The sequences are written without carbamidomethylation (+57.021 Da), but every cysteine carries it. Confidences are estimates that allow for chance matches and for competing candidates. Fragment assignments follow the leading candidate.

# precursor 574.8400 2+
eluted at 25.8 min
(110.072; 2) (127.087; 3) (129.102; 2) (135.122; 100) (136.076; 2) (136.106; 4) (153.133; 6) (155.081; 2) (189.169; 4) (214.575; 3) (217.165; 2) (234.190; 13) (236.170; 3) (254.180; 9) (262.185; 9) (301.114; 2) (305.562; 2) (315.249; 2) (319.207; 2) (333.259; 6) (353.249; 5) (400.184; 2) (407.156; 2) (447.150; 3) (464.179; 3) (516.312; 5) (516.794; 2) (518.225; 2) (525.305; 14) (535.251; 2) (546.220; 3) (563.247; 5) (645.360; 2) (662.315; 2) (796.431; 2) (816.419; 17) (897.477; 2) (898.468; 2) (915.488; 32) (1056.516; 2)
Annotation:
mz,ion
135.122,y(1)-18
136.076,Imm-Y
136.106,y(1)-17
153.133,y(1)
217.165,b(2)-17
234.190,b(2)
236.170,y(2)-18
254.180,y(2)
301.114,int. GNE
315.249,b(3)-18
333.259,b(3)
353.249,y(3)
400.184,int. VGNE
407.156,int. NEY
464.179,int. GNEY
516.312,y(4)
516.794,y(9)-17^2
525.305,y(9)^2
645.360,y(5)
796.431,b(7)
816.419,y(7)
897.477,y(8)-18
898.468,y(8)-17
915.488,y(8)
What it could be:
1. VK[+6.0201]VGNEYVTK[+6.0201] [99%]
PTMs: a heavy SILAC label on K2 and a heavy SILAC label on K10
Molecular formula: C39[13C]12H85N13O16
Intensity explained: 83%
Backbone bonds with an ion: 8 of 9
Measured neutral mass: 1147.665 Da

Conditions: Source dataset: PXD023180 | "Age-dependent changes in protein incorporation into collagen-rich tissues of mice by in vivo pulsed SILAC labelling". The sample material stems from Mus musculus. Peptides were produced with trypsin as the protease. The technique used to fragment the peptides was HCD.